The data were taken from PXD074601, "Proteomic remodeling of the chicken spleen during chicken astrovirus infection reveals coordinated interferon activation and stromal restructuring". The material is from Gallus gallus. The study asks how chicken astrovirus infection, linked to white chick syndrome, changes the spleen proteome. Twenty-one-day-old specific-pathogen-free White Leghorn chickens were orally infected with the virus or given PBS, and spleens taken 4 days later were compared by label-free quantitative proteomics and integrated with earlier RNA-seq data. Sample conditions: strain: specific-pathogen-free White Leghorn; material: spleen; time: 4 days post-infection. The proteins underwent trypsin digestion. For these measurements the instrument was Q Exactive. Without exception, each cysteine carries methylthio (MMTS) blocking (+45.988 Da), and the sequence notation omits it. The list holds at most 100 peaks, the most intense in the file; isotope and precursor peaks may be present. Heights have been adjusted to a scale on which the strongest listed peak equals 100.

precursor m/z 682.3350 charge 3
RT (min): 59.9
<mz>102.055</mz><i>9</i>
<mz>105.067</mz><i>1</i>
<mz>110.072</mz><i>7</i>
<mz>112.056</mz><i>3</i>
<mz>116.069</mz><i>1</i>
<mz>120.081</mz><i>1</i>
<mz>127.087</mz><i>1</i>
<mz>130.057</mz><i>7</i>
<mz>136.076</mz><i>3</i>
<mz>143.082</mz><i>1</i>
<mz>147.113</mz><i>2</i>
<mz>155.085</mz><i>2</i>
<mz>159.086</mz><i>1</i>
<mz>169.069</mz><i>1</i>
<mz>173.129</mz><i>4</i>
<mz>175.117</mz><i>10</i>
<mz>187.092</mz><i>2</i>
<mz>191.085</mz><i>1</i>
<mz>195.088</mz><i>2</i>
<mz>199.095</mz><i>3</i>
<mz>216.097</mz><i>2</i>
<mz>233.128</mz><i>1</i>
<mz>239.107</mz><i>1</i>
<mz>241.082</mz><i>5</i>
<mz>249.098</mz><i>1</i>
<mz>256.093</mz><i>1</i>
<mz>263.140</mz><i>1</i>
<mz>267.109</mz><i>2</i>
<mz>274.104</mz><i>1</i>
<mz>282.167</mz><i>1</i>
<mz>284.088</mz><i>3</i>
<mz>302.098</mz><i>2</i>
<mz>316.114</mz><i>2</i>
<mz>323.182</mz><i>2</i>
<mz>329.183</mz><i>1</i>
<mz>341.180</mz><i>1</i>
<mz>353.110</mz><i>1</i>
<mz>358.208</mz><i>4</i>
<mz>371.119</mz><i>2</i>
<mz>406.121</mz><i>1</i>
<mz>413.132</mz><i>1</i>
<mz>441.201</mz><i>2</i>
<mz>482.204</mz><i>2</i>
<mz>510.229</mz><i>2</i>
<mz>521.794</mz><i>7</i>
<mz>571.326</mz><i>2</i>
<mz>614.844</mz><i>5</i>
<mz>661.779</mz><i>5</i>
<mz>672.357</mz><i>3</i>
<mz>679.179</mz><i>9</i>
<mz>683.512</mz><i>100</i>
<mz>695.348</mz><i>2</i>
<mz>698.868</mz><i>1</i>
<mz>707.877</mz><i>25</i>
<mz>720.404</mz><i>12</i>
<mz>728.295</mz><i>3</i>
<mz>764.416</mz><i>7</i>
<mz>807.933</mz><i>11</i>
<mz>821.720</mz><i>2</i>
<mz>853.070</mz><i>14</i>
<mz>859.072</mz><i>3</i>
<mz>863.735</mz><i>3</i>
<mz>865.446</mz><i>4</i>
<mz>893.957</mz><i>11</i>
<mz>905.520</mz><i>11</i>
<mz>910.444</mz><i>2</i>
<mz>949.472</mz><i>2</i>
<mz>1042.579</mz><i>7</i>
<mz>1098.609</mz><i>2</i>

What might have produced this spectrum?
[Acetyl]-SEGDSIGESVHGKPSVVYR [99%]

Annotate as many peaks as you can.
102.055 a1; 110.072 immonium H; 136.076 immonium Y; 175.117 y1; 195.088 internal HG; 241.082 b2-18; 256.093 internal GES-18; 263.140 internal VY; 274.104 internal GES; 284.088 internal EGD-18; 302.098 internal EGD; 316.114 b3; 323.182 internal HGK; 413.132 b4-18; 521.794 y9^2+; 571.326 y10^2+; 614.844 y11^2+; 698.868 y13-18^2+; 707.877 y13^2+; 720.404 y6; 764.416 y14^2+; 807.933 y15^2+; 865.446 y16^2+; 893.957 y17^2+; 905.520 y8; 949.472 y18-18^2+; 1042.579 y9

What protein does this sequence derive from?
Protein RER1 (RER1, Q5ZHM5), residues 2 to 20.